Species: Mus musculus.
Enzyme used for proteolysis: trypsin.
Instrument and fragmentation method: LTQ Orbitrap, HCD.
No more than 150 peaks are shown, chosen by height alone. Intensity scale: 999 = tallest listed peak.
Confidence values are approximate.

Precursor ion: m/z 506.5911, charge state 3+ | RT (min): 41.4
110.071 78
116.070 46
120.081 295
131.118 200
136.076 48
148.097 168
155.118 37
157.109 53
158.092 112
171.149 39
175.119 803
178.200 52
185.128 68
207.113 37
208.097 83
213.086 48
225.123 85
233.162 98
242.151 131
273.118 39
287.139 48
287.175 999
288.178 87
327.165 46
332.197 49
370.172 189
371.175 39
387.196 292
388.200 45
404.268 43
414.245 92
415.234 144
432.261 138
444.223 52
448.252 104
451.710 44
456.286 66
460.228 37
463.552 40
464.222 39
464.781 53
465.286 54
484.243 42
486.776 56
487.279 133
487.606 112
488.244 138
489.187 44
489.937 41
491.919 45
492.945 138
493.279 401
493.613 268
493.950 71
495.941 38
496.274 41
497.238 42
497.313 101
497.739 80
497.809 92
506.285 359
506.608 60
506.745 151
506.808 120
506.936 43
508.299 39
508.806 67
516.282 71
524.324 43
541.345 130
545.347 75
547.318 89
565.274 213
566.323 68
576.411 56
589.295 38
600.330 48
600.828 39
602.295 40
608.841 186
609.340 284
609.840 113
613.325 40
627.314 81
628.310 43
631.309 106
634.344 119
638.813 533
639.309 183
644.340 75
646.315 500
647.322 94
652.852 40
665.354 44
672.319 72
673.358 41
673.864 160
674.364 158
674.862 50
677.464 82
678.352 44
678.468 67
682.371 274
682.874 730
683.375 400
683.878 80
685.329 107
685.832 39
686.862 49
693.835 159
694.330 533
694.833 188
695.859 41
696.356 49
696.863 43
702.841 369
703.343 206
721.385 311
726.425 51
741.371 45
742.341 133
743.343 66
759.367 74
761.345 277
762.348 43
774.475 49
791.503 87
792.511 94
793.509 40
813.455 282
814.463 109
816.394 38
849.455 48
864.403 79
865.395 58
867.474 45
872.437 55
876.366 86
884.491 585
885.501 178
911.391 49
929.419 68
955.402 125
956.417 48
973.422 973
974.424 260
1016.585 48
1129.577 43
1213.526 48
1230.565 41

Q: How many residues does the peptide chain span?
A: It contains 13 residues.

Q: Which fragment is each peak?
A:
175.12  y(1) +R
387.20  y(3) +PD
488.24  y(4) +T
589.30  y(5) +T
646.32  y(6) +G
761.35  y(7) +D
876.37  y(8) +D
973.42  y(9) +P
565.27  y(10)^2 +K[Dimethyl]
638.81  y(11)^2 +F
702.84  y(12)^2 +Q
242.15  b(2) +IQ
545.35  b(4) +FK[Dimethyl]
872.44  b(7) +PDD
672.32  b(12)^2
157.11  y(1)-H2O
158.09  y(1)-NH3
273.12  y(2)-NH3
370.17  y(3)-NH3
955.40  y(9)-H2O
693.84  y(12)-H2O^2
694.33  y(12)-NH3^2
225.12  b(2)-NH3
432.26  int QFK[Dimethyl]
484.24  int K[Dimethyl]PDD
516.28  int FK[Dimethyl]PD
120.08  Imm-F
371.18  y(3)-NH3 isotope
388.20  y(3) isotope
639.31  y(11)^2 isotope
647.32  y(6) isotope
694.83  y(12)-NH3^2 isotope
703.34  y(12)^2 isotope
762.35  y(7) isotope
974.42  y(9) isotope

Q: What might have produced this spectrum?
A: IQFK[Dimethyl]PDDGTTPDR
Conf.: fairly high